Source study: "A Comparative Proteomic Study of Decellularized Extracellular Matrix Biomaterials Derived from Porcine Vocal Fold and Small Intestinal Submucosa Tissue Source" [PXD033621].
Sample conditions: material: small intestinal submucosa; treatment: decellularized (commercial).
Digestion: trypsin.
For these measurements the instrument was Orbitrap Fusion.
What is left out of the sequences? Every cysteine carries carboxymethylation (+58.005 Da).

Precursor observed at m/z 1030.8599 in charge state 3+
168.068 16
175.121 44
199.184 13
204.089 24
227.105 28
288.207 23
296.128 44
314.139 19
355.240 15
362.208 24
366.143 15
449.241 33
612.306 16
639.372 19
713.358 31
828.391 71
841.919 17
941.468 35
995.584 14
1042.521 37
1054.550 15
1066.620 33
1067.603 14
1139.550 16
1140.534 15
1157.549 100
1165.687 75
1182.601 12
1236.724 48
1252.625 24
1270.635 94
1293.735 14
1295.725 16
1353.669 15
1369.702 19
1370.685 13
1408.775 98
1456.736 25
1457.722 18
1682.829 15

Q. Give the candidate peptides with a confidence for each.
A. ILQYVLQHAVAGDPESVLDTIDTYSSQK (very high, 99%)

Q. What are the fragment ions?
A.
* 1157.549 = y10
* 1408.775 = b13
* 1270.635 = y11
* 1165.687 = b10
* 828.391 = y7
* 1236.724 = b11
* 296.128 = internal-PES-H2O
* 1042.521 = y9
* 941.468 = y8
* 449.241 = y4
* 1066.620 = b9
* 713.358 = y6
* 227.105 = internal-PE
* 1456.736 = y13
* 1252.625 = y11-H2O
* 362.208 = y3
* 1369.702 = y12
* 314.139 = internal-PES
* 841.919 = y15++
* 612.306 = y5
* 1682.829 = y15
* 355.240 = b3
* 1293.735 = b12
* 995.584 = b8
* 199.184 = a2

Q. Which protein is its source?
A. Catechol O-methyltransferase (A0A8D1T9I2), residues 58 to 85 (other genes whose proteins hold it: 6).

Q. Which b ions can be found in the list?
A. b3, b8, b9, b10, b11, b12 and b13.

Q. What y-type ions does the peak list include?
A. y3, y4, y5, y6, y7, y8, y9, y10, y11, y12, y13 and y15.

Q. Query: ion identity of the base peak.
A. That peak, m/z 1157.549, is y10: the last 10 residues (DTIDTYSSQK), charge 1+.